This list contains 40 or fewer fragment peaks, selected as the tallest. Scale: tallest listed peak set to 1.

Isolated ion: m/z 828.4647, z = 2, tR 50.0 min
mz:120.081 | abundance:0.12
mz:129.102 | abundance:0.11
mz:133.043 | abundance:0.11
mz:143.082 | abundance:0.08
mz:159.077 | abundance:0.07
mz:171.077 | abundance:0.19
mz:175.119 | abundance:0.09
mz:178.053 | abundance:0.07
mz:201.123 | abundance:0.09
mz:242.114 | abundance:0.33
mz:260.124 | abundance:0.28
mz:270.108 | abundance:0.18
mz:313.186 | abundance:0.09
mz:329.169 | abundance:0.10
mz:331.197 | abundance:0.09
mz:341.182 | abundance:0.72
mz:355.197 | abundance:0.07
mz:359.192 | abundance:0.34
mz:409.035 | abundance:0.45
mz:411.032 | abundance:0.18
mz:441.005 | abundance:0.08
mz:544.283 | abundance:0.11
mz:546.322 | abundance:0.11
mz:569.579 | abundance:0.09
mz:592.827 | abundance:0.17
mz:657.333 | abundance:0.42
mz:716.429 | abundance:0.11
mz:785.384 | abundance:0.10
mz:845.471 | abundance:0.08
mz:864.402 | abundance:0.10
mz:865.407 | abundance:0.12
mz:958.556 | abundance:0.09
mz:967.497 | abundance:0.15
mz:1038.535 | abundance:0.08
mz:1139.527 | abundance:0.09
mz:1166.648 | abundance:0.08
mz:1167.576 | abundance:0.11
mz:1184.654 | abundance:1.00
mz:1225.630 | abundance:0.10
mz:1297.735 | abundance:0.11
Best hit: SATVIPEIEGIKAEAK
Estimated probability: 99%
Other possibilities: none found
Mods: none
Theoretical neutral mass: 1654.9142 Da
Precursor mass error: +0.4 ppm
Explained intensity: 54%
Bonds covered: 8 of 15
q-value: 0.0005
Protein: Versican core protein (VCAN, P13611)
Taxon: Homo sapiens
Order not fixed by the main ion series: S1-A2, P6-E7, G10-I11, K12-K16
Peaks accounted for: [(129.102, "y1-H2O"), (159.077, "b2"), (201.123, "y2-NH3"), (242.114, "b3-H2O"), (260.124, "b3"), (331.197, "a4"), (341.182, "b4-H2O"), (359.192, "b4"), (546.322, "y5"), (592.827, "y11++"), (716.429, "y7"), (845.471, "y8"), (958.556, "y9"), (1166.648, "y11-H2O"), (1184.654, "y11"), (1297.735, "y12")]

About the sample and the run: Derived from Homo sapiens. Human aortic valve leaflets from heart transplant donors (controls) and from patients with calcific aortic valve disease, the latter split into noncalcified and calcified regions, were profiled by extracellular matrix proteomics to study hyalectan remodelling. This dataset holds the guanidine hydrochloride (core matrisome) extracts. Recorded for this sample: material: aortic valve leaflet; extract: 4 M guanidine hydrochloride extract (core matrisome), deglycosylated. Protein cleavage by trypsin. The peptide ions were fragmented by HCD; the mass spectrometer was Q Exactive HF.